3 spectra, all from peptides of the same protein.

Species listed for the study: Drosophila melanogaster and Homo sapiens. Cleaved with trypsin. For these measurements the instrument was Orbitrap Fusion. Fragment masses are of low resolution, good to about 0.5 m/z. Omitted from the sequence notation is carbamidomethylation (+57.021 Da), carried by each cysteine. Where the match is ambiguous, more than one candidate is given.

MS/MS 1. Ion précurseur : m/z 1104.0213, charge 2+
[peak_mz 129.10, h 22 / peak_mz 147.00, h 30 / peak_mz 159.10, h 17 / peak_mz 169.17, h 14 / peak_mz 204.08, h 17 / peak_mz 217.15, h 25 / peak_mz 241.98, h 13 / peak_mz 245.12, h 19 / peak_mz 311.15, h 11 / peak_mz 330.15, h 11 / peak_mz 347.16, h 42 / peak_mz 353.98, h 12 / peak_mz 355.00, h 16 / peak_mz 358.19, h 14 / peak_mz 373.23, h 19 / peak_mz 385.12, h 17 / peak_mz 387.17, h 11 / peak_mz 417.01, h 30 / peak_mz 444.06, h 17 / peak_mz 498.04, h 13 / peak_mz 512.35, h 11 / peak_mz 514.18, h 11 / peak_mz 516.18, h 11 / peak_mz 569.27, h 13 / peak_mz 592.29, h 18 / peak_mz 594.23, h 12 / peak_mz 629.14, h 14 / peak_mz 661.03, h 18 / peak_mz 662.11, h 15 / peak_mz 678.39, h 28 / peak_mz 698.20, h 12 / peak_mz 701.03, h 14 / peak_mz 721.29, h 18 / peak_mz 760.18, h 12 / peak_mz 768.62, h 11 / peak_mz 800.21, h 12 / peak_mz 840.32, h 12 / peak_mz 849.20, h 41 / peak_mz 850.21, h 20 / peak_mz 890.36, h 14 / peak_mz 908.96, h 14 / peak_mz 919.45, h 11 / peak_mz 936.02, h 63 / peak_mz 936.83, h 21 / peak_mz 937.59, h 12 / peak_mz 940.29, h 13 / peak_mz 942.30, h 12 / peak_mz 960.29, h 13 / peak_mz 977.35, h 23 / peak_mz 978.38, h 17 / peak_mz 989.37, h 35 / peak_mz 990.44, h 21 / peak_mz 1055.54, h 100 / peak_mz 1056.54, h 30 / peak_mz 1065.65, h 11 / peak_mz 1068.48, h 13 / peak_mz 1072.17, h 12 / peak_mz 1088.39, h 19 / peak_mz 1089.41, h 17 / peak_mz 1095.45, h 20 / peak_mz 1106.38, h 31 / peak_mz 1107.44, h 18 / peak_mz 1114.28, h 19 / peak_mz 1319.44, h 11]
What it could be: {"LMDEGDVQTLQQQENMSIK": "almost certain"}
Ion assignments: y1-H2O (129.10); y1 (147.00); a2 (217.15); b2 (245.12); y3-NH3 (330.15); y3 (347.16); y5 (592.29); b6 (661.03); y6 (721.29); b7 (760.18); y7 (849.20); y7 iso1 (850.21); y8-NH3 (960.29); y8 (977.35); y8 iso1 (978.38); b9 (989.37); b9 iso1 (990.44); y9-NH3 (1088.39); y11 (1319.44)

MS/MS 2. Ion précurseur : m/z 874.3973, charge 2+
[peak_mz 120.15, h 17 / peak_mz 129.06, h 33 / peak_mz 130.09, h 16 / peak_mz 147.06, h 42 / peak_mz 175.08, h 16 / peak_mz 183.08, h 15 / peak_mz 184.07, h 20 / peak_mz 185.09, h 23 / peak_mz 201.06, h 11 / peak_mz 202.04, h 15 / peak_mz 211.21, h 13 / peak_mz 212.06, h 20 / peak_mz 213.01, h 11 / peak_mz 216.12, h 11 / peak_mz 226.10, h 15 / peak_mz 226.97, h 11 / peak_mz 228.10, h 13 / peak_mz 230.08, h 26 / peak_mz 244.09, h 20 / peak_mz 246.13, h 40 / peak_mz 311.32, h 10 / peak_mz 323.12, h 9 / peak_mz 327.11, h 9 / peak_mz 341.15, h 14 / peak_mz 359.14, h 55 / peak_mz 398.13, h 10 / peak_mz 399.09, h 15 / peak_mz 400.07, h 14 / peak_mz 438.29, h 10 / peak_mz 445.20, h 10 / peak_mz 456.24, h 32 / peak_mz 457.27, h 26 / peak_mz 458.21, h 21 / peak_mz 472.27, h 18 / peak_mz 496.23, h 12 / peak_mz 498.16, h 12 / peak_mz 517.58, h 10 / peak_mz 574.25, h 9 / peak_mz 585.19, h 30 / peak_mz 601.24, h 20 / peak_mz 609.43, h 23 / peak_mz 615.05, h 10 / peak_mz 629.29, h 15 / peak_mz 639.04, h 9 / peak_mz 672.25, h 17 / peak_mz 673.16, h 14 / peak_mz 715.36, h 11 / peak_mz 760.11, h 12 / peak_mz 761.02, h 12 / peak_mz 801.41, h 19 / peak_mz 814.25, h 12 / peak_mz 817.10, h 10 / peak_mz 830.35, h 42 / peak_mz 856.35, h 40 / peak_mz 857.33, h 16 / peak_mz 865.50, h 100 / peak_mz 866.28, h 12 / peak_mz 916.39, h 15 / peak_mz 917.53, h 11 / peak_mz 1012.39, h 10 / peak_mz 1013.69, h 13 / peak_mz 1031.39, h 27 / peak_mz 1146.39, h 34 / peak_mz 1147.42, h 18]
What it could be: {"QTENEDDDEAEIIVK": "almost certain"}
Ion assignments: y1-H2O (129.06); y1 (147.06); a2 (202.04); b2-H2O (212.06); y2-H2O (228.10); b2 (230.08); y2 (246.13); b3-H2O or y3-H2O (341.15); y3 or b3 (359.14); a4 (445.20); b4-NH3 (456.24); y4 (472.27); a5 or y10 2+ (574.25); b5-NH3 (585.19); y5 (601.24); y6 (672.25); y7 (801.41); b7-H2O (814.25); prec-H2O 2+ (865.50); y8 (916.39); y8 iso1 (917.53); y9 (1031.39); y10 (1146.39)

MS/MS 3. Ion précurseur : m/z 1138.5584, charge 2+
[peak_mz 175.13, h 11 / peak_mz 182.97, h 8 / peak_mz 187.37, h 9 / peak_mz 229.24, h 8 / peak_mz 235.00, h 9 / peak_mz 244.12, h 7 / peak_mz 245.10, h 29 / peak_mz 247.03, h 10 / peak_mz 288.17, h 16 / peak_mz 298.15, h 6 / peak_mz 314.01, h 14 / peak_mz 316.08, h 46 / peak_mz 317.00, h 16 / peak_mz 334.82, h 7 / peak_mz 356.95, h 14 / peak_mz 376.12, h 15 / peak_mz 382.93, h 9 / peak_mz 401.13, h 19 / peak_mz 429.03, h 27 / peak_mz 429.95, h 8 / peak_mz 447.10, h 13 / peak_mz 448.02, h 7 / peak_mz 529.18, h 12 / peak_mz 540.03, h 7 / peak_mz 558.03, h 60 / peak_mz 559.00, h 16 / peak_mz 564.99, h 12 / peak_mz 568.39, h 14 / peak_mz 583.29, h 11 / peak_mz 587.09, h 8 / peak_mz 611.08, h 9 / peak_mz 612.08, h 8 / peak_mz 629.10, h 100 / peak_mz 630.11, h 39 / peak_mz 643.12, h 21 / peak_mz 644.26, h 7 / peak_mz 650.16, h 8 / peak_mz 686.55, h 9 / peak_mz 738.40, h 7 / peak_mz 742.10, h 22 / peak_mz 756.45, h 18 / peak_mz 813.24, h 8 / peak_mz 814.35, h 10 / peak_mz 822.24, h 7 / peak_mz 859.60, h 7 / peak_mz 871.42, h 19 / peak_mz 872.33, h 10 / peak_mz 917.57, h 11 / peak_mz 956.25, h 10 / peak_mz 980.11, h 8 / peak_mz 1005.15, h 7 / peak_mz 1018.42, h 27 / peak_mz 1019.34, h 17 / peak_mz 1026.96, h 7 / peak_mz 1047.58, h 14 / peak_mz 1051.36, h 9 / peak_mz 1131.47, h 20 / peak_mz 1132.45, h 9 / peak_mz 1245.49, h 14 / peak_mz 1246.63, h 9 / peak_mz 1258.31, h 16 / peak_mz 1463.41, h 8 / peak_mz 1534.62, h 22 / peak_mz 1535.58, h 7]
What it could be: {"[-17.0265]-QAMDEAIASMNLFDLGGQLLR": "almost certain"}
Ion assignments: b2 (182.97); y2 (288.17); b3 (314.01); y3 (401.13); b4 (429.03); b4 iso1 (429.95); y4 (529.18); b5-H2O (540.03); b5 (558.03); b5 iso1 (559.00); b6-H2O (611.08); b6 (629.10); b6 iso1 (630.11); y6 (643.12); y6 iso1 (644.26); y7-H2O (738.40); b7 (742.10); y7 (756.45); b8 (813.24); y8 (871.42); y8 iso1 (872.33); y9 (1018.42); y9 iso1 (1019.34); y19 2+ (1047.58); y10 (1131.47); y10 iso1 (1132.45); y11 (1245.49); y11 iso1 (1246.63); b12 (1258.31); y14 (1534.62); y14 iso1 (1535.58)

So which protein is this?
Poly(U)-binding-splicing factor hfp (hfp, Q8T6B9, Drosophila melanogaster).

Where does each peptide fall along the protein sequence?
QAMDEAIASMNLFDLGGQLLR (279-299), LMDEGDVQTLQQQENMSIK (500-518), QTENEDDDEAEIIVK (578-592).

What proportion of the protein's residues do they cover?
55 of the 637 residues, or 9%.